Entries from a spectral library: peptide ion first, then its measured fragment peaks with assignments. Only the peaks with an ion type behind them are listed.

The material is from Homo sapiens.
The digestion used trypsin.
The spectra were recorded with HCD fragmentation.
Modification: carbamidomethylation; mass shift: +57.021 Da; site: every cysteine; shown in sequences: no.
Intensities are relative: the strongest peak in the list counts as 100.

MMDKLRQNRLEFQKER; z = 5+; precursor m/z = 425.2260
```
120.081 18% (imm F)
175.119 28% (y(1))
235.093 9% (a(2))
286.152 4% (y(2)-H2O)
304.162 29% (y(2))
354.198 5% (y(5)++)
432.258 31% (y(3))
472.580 4% (b(11)+++)
475.262 4% (y(7)++)
539.639 16% (y(12)+++)
543.290 8% (y(4)-NH3)
560.313 7% (y(4))
582.337 44% (y(13)+++)
620.680 100% (y(14)+++)
707.384 7% (y(5))
```
Conf.: 99%

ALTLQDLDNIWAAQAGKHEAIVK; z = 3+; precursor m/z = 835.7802
```
129.101 10% (y(1)-H2O)
147.112 8% (y(1))
157.132 71% (a(2))
159.090 13% (imm W)
185.127 53% (b(2))
187.143 60% (int LT-CO)
197.127 15% (int LT-H2O)
201.122 8% (int DL-CO)
215.138 23% (int LT)
229.116 8% (int DL)
230.076 12% (int DN)
242.148 14% (int LQ)
244.091 13% (int QD)
246.179 14% (y(2))
268.164 100% (b(3)-H2O)
286.174 67% (b(3))
343.158 14% (int LDN)
357.175 10% (int LQD)
359.262 9% (y(3))
381.247 21% (b(4)-H2O)
430.299 16% (y(4))
611.844 9% (y(12)++)
696.401 26% (y(6))
704.885 23% (y(13)++)
818.439 19% (y(15)++)
875.955 13% (y(16)++)
881.517 24% (y(8))
932.500 16% (y(17)++)
933.001 20% (y(17)++ M+1)
952.551 25% (y(9))
981.497 9% (y(18)-NH3++)
990.013 28% (y(18)++)
990.513 38% (y(18)++ M+1)
1045.538 34% (y(19)-NH3++)
1054.046 12% (y(19)++)
1063.582 11% (y(10)-NH3)
1080.601 11% (y(10))
1151.644 31% (y(11))
1222.687 33% (y(12))
1408.760 36% (y(13))
```
Conf.: 99%